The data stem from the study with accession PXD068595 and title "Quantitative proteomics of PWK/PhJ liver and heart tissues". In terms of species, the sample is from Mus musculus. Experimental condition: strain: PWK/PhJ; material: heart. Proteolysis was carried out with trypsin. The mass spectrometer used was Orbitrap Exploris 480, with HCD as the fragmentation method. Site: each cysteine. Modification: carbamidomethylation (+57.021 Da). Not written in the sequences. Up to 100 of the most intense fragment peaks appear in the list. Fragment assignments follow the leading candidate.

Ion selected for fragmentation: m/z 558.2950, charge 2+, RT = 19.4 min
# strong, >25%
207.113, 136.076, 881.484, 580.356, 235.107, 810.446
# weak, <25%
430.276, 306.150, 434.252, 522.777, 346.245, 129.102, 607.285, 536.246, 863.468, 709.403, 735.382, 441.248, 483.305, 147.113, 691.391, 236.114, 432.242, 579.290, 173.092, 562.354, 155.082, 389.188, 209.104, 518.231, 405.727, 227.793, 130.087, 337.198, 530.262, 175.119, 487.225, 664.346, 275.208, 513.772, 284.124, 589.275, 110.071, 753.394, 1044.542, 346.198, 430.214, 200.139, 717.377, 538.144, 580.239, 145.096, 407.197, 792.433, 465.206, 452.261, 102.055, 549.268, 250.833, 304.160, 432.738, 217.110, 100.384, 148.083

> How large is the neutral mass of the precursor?
1114.575 Da, obtained as 2 × (m/z − 1.00728).

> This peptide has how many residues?
Number of residues: 10.

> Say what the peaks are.
147.113 y1+, 275.208 y2+, 346.245 y3+, 483.305 y4+, 580.356 y5+, 709.403 y6+, 810.446 y7+, 405.727 y7++, 881.484 y8+, 441.248 y8++, 1044.542 y9+, 522.777 y9++, 235.107 b2+, 407.197 b4+, 129.102 y1-H2O+, 130.087 y1-NH3+, 691.391 y6-H2O+, 346.198 y6-H2O++, 792.433 y7-H2O+, 863.468 y8-H2O+, 432.242 y8-H2O++, 432.738 y8-NH3++, 513.772 y9-H2O++, 389.188 b4-H2O+, 518.231 b5-H2O+, 207.113 a2+, 145.096 internal-AT-CO, 155.082 internal-AT-H2O, 173.092 internal-AT, 200.139 internal-AK, 209.104 internal-HA, 337.198 internal-HAK, 434.252 internal-PHAK, 465.206 internal-TEPH, 102.055 E immonium, 110.071 H immonium, 136.076 Y immonium

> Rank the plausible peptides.
AYATEPHAKK (very high)